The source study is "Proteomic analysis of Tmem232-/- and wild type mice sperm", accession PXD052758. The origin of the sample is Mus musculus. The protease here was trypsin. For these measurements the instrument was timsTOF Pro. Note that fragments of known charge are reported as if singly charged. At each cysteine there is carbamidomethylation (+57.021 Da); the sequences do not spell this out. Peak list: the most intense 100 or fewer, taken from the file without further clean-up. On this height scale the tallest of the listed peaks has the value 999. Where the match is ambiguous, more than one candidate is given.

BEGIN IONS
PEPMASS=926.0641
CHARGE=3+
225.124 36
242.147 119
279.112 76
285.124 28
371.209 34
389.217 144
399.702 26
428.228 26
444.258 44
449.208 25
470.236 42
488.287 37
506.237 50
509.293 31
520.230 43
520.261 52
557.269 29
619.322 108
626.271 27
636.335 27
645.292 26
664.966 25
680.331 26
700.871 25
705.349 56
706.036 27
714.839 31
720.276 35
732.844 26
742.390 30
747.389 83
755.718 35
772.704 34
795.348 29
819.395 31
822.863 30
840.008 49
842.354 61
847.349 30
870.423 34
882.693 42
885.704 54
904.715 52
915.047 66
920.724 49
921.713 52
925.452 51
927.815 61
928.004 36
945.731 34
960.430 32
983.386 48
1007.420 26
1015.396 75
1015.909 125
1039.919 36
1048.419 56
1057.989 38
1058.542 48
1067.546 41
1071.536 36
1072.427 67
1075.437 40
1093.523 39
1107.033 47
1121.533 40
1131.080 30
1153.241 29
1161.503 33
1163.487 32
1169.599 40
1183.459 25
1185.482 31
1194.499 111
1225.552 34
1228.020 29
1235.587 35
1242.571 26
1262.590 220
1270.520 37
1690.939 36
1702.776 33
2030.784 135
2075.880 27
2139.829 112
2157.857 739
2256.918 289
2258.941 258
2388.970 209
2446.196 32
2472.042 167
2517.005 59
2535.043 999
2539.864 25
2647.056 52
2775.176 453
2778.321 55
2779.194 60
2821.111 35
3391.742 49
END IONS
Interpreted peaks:
- y5, 557.269
- y11, 1262.590
- y14++, 842.354
- y17++, 1015.396
- y18, 2157.857
- y19, 2256.918
- y20++, 1194.499
- y21, 2535.043
- b2, 242.147
- b3, 389.217
- b4, 520.261
- b5, 619.322
- b6, 747.389
- y18-H2O, 2139.829
- y20-H2O++, 1185.482
- y21-H2O, 2517.005
- b2-NH3, 225.124
- b3-H2O, 371.209
ID: LQFMVQGCENM[Oxidation]CPSM[Oxidation]NLFSHGTR
Conf.: strong
Precursor mass error: +0.3 ppm; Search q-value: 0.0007; Source protein: Acrosomal protein SP-10 (Acrv1, P50289); Location: 224-246; Precursor neutral mass: 2775.170 Da; Residues whose order the peaks leave open: L1-Q2, G7-E9, N10-C12, P13-F18, S19-R23